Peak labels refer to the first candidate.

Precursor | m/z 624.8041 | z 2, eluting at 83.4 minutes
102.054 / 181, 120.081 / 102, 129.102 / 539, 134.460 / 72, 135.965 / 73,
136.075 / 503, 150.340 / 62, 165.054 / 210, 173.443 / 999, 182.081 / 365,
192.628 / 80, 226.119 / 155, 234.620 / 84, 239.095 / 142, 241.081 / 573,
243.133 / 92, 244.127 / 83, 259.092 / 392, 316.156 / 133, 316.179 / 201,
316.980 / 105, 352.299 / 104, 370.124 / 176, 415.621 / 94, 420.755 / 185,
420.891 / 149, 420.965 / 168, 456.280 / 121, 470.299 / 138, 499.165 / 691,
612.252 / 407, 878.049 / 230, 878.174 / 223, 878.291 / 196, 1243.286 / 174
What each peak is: b4 499.165, b2 241.081, Imm-Y 136.075, b5 612.252, y1 182.081, Imm-E 102.054, b3 370.124, internal LLDK 470.299, internal LDKV 456.280
Suggested sequence: [Gln->pyro-Glu]-QEEELLDKVY
Assignment confidence: 99%
Elemental formula: C56H85N11O21; Mass error: +1.2 ppm; Species: Homo sapiens; Measured neutral mass: 1247.594 Da; Stretches of unproven order: Q1-E2, L6-V9

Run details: The sample comes from Homo sapiens. Protease: none. What were the spectra measured on? Orbitrap Fusion.